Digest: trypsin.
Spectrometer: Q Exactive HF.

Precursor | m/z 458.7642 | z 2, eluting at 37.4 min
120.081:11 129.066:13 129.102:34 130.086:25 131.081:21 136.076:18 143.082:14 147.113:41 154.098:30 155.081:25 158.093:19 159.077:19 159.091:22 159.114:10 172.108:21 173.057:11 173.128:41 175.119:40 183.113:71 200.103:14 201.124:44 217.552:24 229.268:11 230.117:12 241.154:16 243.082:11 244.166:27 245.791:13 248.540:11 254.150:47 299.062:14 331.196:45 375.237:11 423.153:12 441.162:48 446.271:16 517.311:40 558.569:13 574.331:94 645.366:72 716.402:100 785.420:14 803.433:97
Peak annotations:
175.119  y1+ +R
375.237  y3+ +SL
446.271  y4+ +A
517.311  y5+ +A
574.331  y6+ +G
645.366  y7+ +A
716.402  y8+ +A
803.433  y9+ +S
201.124  b2+ +IS
158.093  y1-NH3+
785.420  y9-H2O+
183.113  b2-H2O+
254.150  b3-H2O+
173.128  a2+
244.166  a3+
129.066  int(AG)
131.081  int(SA-CO)
143.082  int(AA)
159.077  int(SA)
200.103  int(AAG)
Likeliest peptide: ISAAGAASLR (firm, 99%)
Modified residues: none
Monoisotopic mass: 915.5138 Da
Precursor error: +0.1 ppm
Bond coverage: 8 of 9
Neutral mass: 915.514 Da